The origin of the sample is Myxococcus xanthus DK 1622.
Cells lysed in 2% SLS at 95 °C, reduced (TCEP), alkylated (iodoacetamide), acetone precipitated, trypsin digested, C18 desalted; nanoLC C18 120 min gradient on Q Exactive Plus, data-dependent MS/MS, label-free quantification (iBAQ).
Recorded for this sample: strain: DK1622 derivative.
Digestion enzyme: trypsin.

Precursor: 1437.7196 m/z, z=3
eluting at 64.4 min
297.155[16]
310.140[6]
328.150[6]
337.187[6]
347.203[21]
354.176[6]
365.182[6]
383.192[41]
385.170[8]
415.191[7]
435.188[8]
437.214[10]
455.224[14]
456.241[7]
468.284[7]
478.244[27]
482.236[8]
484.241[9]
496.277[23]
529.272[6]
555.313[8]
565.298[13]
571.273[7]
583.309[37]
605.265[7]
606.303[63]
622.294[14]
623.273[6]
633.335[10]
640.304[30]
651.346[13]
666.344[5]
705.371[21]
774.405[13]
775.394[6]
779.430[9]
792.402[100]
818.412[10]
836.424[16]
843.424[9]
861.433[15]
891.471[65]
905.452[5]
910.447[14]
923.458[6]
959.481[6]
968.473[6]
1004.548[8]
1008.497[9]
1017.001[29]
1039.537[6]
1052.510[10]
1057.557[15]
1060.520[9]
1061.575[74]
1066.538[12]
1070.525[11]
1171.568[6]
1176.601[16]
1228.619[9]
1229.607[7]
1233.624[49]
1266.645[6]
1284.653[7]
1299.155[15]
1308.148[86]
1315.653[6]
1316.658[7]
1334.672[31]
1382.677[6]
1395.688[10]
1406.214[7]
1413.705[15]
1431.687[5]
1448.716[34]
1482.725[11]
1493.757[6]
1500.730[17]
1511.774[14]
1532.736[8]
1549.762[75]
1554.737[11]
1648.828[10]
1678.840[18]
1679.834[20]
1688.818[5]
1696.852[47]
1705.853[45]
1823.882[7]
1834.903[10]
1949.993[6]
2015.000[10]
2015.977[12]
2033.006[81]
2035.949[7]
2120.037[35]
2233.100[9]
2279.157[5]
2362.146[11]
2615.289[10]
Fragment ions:
m/z 792.402: y7
m/z 1308.148: y26++
m/z 2033.006: y20
m/z 1549.762: y15
m/z 1061.575: y10
m/z 891.471: y8
m/z 606.303: y5
m/z 1233.624: y12
m/z 1696.852: b17
m/z 1705.853: y17
m/z 383.192: int(PGVE)
m/z 583.309: int(PGVELS)
m/z 2120.037: y21
m/z 1448.716: y14
m/z 1334.672: y13
m/z 640.304: b7
m/z 1017.001: y20++
m/z 478.244: y4
m/z 496.277: int(PGVEL)
m/z 347.203: y3
m/z 705.371: y6
m/z 1679.834: b17-NH3
m/z 1678.840: b17-H2O
m/z 1500.730: b15
m/z 1176.601: y11
m/z 836.424: b9
m/z 297.155: int(PQA)
m/z 1299.155: y26-H2O++
m/z 1413.705: b14
m/z 622.294: b7-H2O
m/z 455.224: int(PQAGT)
m/z 2015.977: y20-NH3
m/z 2362.146: y23
m/z 1482.725: b15-H2O
m/z 1070.525: b11
m/z 1648.828: y16
m/z 818.412: b9-H2O
m/z 2615.289: y26
m/z 1834.903: y18
m/z 1052.510: b11-H2O
m/z 2015.000: y40++
m/z 1395.688: b14-H2O
m/z 2233.100: y22
m/z 1008.497: y20-NH3++
m/z 1060.520: y21++
m/z 484.241: int(PTEGV)
m/z 1532.736: y15-NH3
m/z 1004.548: y9
m/z 385.170: int(PTEG)
m/z 482.236: b5
m/z 1316.658: y13-H2O
m/z 1284.653: b13
m/z 1406.214: y28++
m/z 923.458: b10
m/z 1949.993: b20
m/z 310.140: int(PTE-H2O)
m/z 968.473: y19++
m/z 1266.645: b13-H2O
m/z 623.273: b7-NH3
m/z 354.176: int(QPQ)
m/z 1171.568: b12
m/z 328.150: int(PTE)
m/z 1431.687: y14-NH3
m/z 905.452: b10-H2O
m/z 1688.818: y17-NH3
m/z 2279.157: b23
Interpretation: GQPQAGTPVSFTLESPVPGVELSPTEGVTNTGDGIVSVQMTAR
Est. probability: 0.90
PTMs: none
Formula: C185H300N50O66S
Calculated mass: 4310.1376 Da
Share of listed intensity explained: 83%
Observed mass: 4310.137 Da
Order taken from the database: G1-P3, Q4-A5, G6-T7, P8-V9, P16-V17, P18-V20, T41-R43